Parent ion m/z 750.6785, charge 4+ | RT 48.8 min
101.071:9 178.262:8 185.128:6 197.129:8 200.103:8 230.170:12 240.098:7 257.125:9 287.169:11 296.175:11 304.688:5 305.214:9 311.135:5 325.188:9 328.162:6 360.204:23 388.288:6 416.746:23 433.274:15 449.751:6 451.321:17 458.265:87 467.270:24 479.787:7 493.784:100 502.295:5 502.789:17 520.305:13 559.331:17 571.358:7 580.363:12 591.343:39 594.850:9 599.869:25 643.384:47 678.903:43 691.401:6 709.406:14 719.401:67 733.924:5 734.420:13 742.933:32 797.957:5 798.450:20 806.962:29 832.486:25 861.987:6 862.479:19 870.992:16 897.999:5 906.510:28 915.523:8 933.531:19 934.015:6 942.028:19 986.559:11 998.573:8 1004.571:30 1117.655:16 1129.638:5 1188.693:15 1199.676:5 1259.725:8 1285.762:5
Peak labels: 451.32: y1 +K[TMTpro], 580.36: y2 +E, 709.41: y3 +E, 571.36: y4^2 +K[TMTpro], 599.87: y5^2 +G, 1285.76: y6 +S, 643.38: y6^2, 678.90: y7^2 +A, 742.93: y8^2 +Q, 806.96: y9^2 +Q, 870.99: y10^2 +Q, 906.51: y11^2 +A, 942.03: y12^2 +A, 998.57: y13^2 +L, 433.27: b1 +[TMTpro]-Q, 520.31: b2 +S, 591.34: b3 +A, 719.40: b4 +Q, 832.49: b5 +L, 933.53: b6 +T, 1004.57: b7 +A, 1117.66: b8 +L, 1188.69: b9 +A, 1259.73: b10 +A, 691.40: y3-18, 733.92: y8-18^2, 734.42: y8-17^2, 797.96: y9-18^2, 798.45: y9-17^2, 861.99: y10-18^2, 862.48: y10-17^2, 898.00: y11-17^2, 502.30: b2-18, 915.52: b6-18, 986.56: b7-18, 185.13: internal AL, 200.10: internal AQ, 257.13: internal QQ, 328.16: internal AQQ, 101.07: imm Q, 305.21: cleaved tag
Matches:
- [TMTpro]-QSAQLTALAAQQQASGK[TMTpro]EEK[TMTpro], 0.99
Modified residues: a TMTpro tag on the N-terminus, a TMTpro tag on K17 and a TMTpro tag on K20 | Theoretical neutral mass: 2998.6869 Da | Precursor mass error: -0.7 ppm | Explained intensity: 63% | Backbone bonds with an ion: 19 of 19 | Protein: Synapse-associated protein 1 (Syap1, Q9D5V6) | Protein positions: 225-244 | Species: Mus musculus | Order not shown by the fragments: none

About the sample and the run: The analysed material came from Mus musculus. Recorded for this sample: material: heart. The enzyme used for digestion was trypsin. Spectra were acquired by HCD fragmentation; the instrument was Orbitrap Fusion Lumos.